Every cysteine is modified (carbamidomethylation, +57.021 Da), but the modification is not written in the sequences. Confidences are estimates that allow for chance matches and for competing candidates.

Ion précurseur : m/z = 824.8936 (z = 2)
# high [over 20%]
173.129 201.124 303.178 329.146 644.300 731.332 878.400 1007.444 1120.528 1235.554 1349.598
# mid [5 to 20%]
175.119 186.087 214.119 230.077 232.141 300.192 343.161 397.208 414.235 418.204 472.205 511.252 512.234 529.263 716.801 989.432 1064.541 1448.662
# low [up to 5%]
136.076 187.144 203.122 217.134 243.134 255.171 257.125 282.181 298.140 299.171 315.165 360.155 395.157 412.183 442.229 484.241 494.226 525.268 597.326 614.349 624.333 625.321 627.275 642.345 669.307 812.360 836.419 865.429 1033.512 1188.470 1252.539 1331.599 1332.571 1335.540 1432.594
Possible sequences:
1. SLVNDIEFSPEDAGR [99%]
Modifications: none; Chemical formula: C70H109N19O27; Monoisotopic mass: 1647.7740 Da; Mass error: -0.8 ppm; Explained intensity: 87%; Backbone bonds with an ion: 12 of 14; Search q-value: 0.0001; Taxon: Synechocystis sp.; Precursor neutral mass: 1647.773 Da
Marked peaks: 175.12 [y1], 232.14 [y2], 303.18 [y3], 418.20 [y4], 644.30 [y6], 731.33 [y7], 878.40 [y8], 1007.44 [y9], 1120.53 [y10], 1235.55 [y11], 1349.60 [y12], 1448.66 [y13], 201.12 [b2], 300.19 [b3], 414.24 [b4], 529.26 [b5], 642.35 [b6], 627.28 [y6-NH3], 989.43 [y9-H2O], 1331.60 [y12-H2O], 1332.57 [y12-NH3], 282.18 [b3-H2O], 397.21 [b4-NH3], 511.25 [b5-H2O], 512.23 [b5-NH3], 624.33 [b6-H2O], 625.32 [b6-NH3], 173.13 [a2], 614.35 [a6], 214.12 [int(VN)], 230.08 [int(ND)], 243.13 [int(IE)], 329.15 [int(VND)], 343.16 [int(NDI)], 442.23 [int(LVND)], 472.21 [int(NDIE)]

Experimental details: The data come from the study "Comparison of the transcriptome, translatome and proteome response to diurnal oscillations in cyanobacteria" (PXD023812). The sample was prepared from Synechocystis sp. PCC 6803 substr. GT-I. Sample details: strain: PCC 6803 substrain GT-I; material: cells; medium: BG-11; setting: turbidostat photobioreactor, artificial day-night light regime, 7% CO2. Digestion: trypsin. Setup: Q Exactive HF, HCD.